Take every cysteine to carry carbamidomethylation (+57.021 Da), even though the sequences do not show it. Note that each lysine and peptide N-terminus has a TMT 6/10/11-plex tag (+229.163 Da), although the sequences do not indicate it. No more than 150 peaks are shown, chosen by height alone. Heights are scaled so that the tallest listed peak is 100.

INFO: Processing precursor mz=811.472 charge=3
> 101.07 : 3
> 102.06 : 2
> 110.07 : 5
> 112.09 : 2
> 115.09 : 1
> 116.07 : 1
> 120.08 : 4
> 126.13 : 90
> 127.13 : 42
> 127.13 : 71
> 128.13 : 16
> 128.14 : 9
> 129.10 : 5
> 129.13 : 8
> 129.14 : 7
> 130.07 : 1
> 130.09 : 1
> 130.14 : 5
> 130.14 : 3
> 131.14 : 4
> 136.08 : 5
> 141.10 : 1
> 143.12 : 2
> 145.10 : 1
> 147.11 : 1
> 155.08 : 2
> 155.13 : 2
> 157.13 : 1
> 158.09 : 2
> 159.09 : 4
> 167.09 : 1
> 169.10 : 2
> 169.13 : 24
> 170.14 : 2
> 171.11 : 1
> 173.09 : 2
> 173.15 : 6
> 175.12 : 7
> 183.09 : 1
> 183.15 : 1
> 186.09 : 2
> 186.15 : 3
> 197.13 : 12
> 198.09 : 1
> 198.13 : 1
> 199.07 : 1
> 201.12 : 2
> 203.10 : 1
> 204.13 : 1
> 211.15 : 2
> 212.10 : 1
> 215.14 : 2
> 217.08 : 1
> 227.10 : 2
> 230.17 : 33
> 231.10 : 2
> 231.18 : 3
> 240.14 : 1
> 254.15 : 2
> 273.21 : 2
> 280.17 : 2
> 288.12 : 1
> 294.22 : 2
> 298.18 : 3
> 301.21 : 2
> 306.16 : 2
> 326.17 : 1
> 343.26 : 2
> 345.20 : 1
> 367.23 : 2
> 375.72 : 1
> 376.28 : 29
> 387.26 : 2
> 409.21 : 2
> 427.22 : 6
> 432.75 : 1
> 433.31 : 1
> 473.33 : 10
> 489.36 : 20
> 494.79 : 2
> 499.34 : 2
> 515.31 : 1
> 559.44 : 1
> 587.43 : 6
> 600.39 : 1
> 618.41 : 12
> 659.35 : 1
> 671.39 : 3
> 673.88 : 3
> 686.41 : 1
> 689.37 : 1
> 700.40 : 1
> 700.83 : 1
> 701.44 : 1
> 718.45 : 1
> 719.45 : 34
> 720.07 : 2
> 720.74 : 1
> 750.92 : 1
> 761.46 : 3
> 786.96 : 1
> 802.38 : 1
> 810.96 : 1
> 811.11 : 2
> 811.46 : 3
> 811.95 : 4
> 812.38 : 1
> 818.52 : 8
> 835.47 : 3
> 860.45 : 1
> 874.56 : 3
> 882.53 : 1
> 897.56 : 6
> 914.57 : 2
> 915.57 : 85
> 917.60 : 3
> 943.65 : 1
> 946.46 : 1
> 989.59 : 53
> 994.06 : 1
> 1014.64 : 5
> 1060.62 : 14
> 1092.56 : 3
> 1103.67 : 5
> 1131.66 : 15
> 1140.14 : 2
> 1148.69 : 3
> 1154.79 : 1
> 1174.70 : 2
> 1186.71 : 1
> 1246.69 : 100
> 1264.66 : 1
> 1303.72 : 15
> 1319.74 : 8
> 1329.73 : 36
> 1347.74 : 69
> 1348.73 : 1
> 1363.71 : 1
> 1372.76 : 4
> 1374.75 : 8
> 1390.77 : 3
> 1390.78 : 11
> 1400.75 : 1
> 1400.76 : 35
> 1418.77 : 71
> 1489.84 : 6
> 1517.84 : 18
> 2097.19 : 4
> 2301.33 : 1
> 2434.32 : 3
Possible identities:
1. KWTDAADTAVPVTELK - secure, 99%
Calculated monoisotopic mass: 2431.3931 Da
Intensity explained: 84%
Cleavages seen: 15 of 15
Species: Cupriavidus necator
Interpreted peaks: E immonium = 102.06 | reporter ion = 126.13 | reporter ion = 127.13 | reporter ion = 127.13 | reporter ion = 128.13 | reporter ion = 128.14 | reporter ion = 129.13 | reporter ion = 129.14 | reporter ion = 130.14 | reporter ion = 130.14 | reporter ion = 131.14 | internal AV-28 = 143.12 | internal TA-28 = 145.10 | internal TA-18 = 155.08 | W immonium = 159.09 | internal VP-28 = 169.13 | internal VP-28 13C = 170.14 | internal AV = 171.11 | internal TA = 173.09 | internal VP = 197.13 | internal VP 13C = 198.13 | internal TD-18 = 199.07 | internal VT = 201.12 | internal TE-28 = 203.10 | internal TD = 217.08 | intact tag = 230.17 | internal TE = 231.10 | intact tag 13C = 231.18 | internal PVT-18 = 280.17 | internal TDA = 288.12 | b(1)(2+) = 294.22 | internal PVT = 298.18 | internal AVPV = 367.23 | y(1) = 376.28 | b(2)(2+) = 387.26 | internal PVTE = 427.22 | y(2) = 489.36 | a(1) = 559.44 | b(1) = 587.43 | y(3)-18 = 600.39 | y(3) = 618.41 | y(4)-18 = 701.44 | y(4) = 719.45 | b(10)-17(2+) = 750.92 | y(5) = 818.52 | b(3) = 874.56 | y(6)-18 = 897.56 | y(6) = 915.57 | b(4) = 989.59 | y(7) = 1014.64 | b(5) = 1060.62 | a(6) = 1103.67 | b(6) = 1131.66 | b(7) = 1246.69 | a(8) = 1319.74 | b(8)-18 = 1329.73 | b(8) = 1347.74 | b(8) 13C = 1348.73 | a(9) = 1390.78 | b(9)-18 = 1400.76 | b(9) = 1418.77 | a(10) = 1489.84 | b(10) = 1517.84

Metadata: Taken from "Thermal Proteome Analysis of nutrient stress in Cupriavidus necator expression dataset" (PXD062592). The biological source of the sample is Cupriavidus necator H16. The sample: strain: H16; material: cells. Digested with trypsin. The measurements were made on Q Exactive. Fragment peaks have been charge-reduced to 1+ wherever their charge could be determined.